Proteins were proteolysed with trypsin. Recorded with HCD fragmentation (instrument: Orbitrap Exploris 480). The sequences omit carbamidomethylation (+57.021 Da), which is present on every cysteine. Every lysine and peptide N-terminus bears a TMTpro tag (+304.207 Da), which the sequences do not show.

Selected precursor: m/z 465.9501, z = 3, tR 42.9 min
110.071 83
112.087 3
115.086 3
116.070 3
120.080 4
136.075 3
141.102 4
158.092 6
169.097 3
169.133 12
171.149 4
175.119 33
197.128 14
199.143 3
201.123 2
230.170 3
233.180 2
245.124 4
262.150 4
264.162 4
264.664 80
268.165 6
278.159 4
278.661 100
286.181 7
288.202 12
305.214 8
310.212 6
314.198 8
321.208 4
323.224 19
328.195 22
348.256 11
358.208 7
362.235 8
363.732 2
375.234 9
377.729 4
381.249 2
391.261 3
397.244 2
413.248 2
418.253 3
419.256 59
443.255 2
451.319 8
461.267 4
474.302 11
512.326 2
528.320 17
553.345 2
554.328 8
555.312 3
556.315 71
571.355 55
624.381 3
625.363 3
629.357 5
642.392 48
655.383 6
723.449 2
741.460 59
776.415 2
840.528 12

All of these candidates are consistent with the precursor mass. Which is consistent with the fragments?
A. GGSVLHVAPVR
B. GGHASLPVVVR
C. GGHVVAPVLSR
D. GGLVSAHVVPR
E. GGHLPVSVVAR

C = GGHVVAPVLSR.

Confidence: 0.99
Fragment matches:
m/z 110.071: immonium H
m/z 112.087: immonium R-17
m/z 141.102: internal-AP-28
m/z 158.092: y1-17
m/z 169.097: internal-AP
m/z 169.133: internal-PV-28
m/z 171.149: internal-VV-28
m/z 175.119: y1
m/z 197.128: internal-PV
m/z 199.143: internal-VV
m/z 201.123: internal-LS
m/z 245.124: y2-17
m/z 262.150: y2
m/z 268.165: internal-VAP
m/z 278.661: b3^2+
m/z 286.181: y5^2+
m/z 305.214: whole tag
m/z 310.212: internal-PVL
m/z 328.195: b4^2+
m/z 358.208: y3-17
m/z 362.235: b1
m/z 375.234: y3
m/z 377.729: b5^2+
m/z 381.249: internal-APVL
m/z 391.261: a2
m/z 397.244: internal-PVLS
m/z 413.248: b6^2+
m/z 419.256: b2
m/z 474.302: y4
m/z 528.320: a3
m/z 553.345: y5-18
m/z 554.328: y5-17
m/z 556.315: b3
m/z 571.355: y5
m/z 624.381: y6-18
m/z 625.363: y6-17
m/z 642.392: y6
m/z 655.383: b4
m/z 723.449: y7-18
m/z 741.460: y7
m/z 840.528: y8